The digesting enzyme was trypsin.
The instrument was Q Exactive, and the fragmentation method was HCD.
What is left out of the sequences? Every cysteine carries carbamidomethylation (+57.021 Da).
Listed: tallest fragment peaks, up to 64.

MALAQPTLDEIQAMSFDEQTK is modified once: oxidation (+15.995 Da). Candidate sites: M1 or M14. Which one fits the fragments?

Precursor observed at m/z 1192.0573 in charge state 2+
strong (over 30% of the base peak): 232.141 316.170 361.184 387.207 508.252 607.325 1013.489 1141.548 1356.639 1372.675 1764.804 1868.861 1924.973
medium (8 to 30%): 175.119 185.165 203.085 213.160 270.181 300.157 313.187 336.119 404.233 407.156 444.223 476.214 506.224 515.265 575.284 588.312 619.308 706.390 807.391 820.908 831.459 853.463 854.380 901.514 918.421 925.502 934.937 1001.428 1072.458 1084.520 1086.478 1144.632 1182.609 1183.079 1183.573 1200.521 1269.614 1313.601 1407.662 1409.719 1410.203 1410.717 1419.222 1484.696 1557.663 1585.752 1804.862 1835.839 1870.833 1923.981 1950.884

There is a fit between b3 at 316.170, b4 at 387.207 and y16 at 1868.861 and M14, and none between b3 at 316.170, b4 at 387.207 and y16 at 1868.861 and M1. Modification site M14, peptide MALAQPTLDEIQAM(ox)SFDEQTK.

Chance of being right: 90%
Ions assigned:
- 1001.428: y8
- 1072.458: y9 +A
- 1200.521: y10 +Q
- 1313.601: y11 +I
- 1557.663: y13 +DE
- 1868.861: y16 +PTL
- 934.937: y16^2+
- 203.085: b2 +MA
- 316.170: b3 +L
- 387.207: b4 +A
- 515.265: b5 +Q
- 1804.862: y16-CH4SO
- 313.187: internal LAQ